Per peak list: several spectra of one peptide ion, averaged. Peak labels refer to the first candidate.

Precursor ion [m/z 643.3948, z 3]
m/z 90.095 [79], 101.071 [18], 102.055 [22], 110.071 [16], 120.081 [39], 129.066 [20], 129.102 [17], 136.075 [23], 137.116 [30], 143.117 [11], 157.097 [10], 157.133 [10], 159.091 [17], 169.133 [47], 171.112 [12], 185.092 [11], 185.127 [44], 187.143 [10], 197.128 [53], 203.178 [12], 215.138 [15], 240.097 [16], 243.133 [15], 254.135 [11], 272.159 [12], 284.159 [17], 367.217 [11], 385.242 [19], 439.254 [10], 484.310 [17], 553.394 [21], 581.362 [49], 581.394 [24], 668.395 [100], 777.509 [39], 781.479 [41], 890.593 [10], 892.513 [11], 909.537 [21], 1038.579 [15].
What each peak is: 101.071: imm Q, 102.055: imm E, 120.081: imm F, 157.097: int(SP-CO), 169.133: int(PV-CO), 185.092: int(SP), 185.127: y1+, 197.128: int(PV), 215.138: int(IE-CO), 243.133: int(IE), 272.159: y2+, 284.159: int(SPV), 385.242: y3+, 439.254: int(PVIE), 484.310: y4+, 553.394: a5+, 581.362: y5+, 581.394: b5+, 668.395: y6+, 777.509: b7+, 781.479: y7+, 890.593: b8+, 892.513: y8-NH3+, 909.537: y8+, 1038.579: y9+
Suggested sequence: K[Label:13C(6)15N(2)]IFALPVIEQISPVLSR[Label:13C(6)15N(4)], probability 99%
Formula: C78[13C]12H152N16[15N]6O23; Intensity explained: 70%; Backbone bonds with an ion: 11 of 16; From protein: Putative glucose-6-phosphate 1-epimerase (yeaD, P39173); Protein positions: 4-20; Protein's organism: Escherichia coli; Stretches of unproven order: K1-L5, P6-V7

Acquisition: Species sampled: Escherichia coli. Ions fragmented via HCD.